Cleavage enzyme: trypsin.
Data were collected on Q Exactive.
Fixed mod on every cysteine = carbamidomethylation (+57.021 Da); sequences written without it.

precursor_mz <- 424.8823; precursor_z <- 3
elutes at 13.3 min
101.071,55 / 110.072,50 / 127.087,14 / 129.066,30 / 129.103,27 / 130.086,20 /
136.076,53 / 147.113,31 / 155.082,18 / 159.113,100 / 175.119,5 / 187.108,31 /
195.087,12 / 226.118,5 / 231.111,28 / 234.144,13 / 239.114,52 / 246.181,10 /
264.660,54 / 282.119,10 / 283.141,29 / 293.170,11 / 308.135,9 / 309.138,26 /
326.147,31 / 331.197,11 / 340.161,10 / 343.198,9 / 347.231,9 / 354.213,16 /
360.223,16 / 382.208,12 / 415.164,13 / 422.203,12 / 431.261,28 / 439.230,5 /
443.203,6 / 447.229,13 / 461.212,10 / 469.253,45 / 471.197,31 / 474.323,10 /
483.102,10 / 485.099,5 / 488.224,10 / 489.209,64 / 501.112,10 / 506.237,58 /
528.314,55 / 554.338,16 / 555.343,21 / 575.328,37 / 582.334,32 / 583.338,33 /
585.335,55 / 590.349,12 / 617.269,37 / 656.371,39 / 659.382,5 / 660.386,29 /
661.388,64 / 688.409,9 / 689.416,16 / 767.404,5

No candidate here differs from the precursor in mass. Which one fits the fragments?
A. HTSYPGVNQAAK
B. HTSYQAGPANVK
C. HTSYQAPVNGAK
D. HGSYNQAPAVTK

B

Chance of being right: 0.99
What each peak is: immonium Q 101.071, immonium H 110.072, internal GP-CO 127.087, internal AG 129.066, y1-H2O 129.103, y1-NH3 130.086, immonium Y 136.076, y1 147.113, internal GP 155.082, internal AGP 226.118, b2 239.114, y2 246.181, y5++ 264.660, internal PAN 283.141, y6++ 293.170, b3-H2O 308.135, b5++ 309.138, b3 326.147, internal GPAN 340.161, y3-NH3 343.198, y3 360.223, internal PANV 382.208, y4 431.261, a4 461.212, b4-H2O 471.197, b4 489.209, y5 528.314, y6 585.335, b5 617.269, y7 656.371, y8-NH3 767.404
Further peaks fit a co-eluting peptide: RGPTGIIGTNRK (3+), giving b5 469.253, y5 575.328, b6 582.334, y6 688.409